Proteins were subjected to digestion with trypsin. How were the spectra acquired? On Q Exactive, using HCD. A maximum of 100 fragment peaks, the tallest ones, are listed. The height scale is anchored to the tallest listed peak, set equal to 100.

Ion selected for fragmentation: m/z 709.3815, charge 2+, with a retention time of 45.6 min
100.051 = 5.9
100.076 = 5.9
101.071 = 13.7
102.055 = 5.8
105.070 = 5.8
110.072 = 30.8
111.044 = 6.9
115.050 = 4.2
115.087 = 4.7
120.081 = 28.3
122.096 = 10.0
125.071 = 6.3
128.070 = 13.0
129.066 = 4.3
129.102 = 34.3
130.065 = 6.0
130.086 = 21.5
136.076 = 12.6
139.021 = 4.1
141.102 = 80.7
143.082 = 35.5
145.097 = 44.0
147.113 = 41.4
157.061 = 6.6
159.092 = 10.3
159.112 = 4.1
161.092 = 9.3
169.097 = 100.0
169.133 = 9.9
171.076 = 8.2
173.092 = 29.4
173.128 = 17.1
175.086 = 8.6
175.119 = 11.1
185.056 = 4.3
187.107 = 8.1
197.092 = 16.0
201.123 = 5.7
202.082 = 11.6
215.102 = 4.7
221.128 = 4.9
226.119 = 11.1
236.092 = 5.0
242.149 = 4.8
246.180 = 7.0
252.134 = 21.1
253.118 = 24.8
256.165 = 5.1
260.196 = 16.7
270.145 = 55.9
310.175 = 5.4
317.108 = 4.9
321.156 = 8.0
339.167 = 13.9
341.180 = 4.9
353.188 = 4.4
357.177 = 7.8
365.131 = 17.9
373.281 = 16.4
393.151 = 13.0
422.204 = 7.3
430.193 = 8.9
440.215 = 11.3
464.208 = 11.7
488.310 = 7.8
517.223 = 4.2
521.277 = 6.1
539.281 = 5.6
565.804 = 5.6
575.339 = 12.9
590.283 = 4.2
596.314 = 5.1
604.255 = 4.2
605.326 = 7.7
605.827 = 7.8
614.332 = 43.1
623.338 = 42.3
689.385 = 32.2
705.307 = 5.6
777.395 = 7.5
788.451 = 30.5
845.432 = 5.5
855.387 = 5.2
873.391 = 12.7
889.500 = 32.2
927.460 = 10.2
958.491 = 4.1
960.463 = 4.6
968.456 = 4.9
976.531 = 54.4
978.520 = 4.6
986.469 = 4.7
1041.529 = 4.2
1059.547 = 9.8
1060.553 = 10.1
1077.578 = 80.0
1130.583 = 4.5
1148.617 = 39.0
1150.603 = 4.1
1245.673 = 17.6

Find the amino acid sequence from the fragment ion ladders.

Precursor m/z 709.3815 at 2+ works out to 1416.748 Da neutral mass.

y ladder as read from the C-terminus, with water plus a proton (19.018) as the base:
y1 147.113: +128.095 = K
y2 260.196: +113.083 = L/I
y3 373.281: +113.085 = L/I
y4 488.310: +115.029 = D
y5 575.339: +87.029 = S
y6 689.385: +114.046 = N
y7 788.451: +99.066 = V
y8 889.500: +101.049 = T
y9 976.531: +87.031 = S
y10 1077.578: +101.047 = T
y11 1148.617: +71.039 = A
y12 1245.673: +97.056 = P
MH+ minus the last y ion: 172.08 = a gap that could be A + T

b ladder (N-terminus first), start = proton (1.007):
b2 173.092: +172.085 = a gap that could be A + T
b3 270.145: +97.053 = P
b4 341.180: +71.035 = A

These singly charged ions give only part of the sequence: [172.085 Da]PATSTVNSDLLK. L = Leu or Ile.

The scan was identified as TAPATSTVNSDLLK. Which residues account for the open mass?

TA weighs 172.085, for the gap of 172.085.
Total: 1416.746 Da calculated, 1416.748 Da from the precursor.

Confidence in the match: 99%
Annotated peaks: y(1)+ (147.113), y(2)+ (260.196), y(3)+ (373.281), y(4)+ (488.310), y(5)+ (575.339), y(6)+ (689.385), y(7)+ (788.451), y(8)+ (889.500), y(9)+ (976.531), y(10)+ (1077.578), y(11)+ (1148.617), y(12)+ (1245.673), y(12)++ (623.338), b(2)+ (173.092), b(3)+ (270.145), b(4)+ (341.180), y(1)-H2O+ (129.102), y(1)-NH3+ (130.086), y(10)-NH3+ (1060.553), y(11)-H2O++ (565.804), y(12)-H2O++ (614.332), b(3)-H2O+ (252.134), a(2)+ (145.097), a(3)+ (242.149), internal AP-CO (141.102), internal AP (169.097), internal TV-CO (173.128), internal TV (201.123), internal NS (202.082), internal NSD (317.108), internal PATS (357.177), internal NSDL (430.193)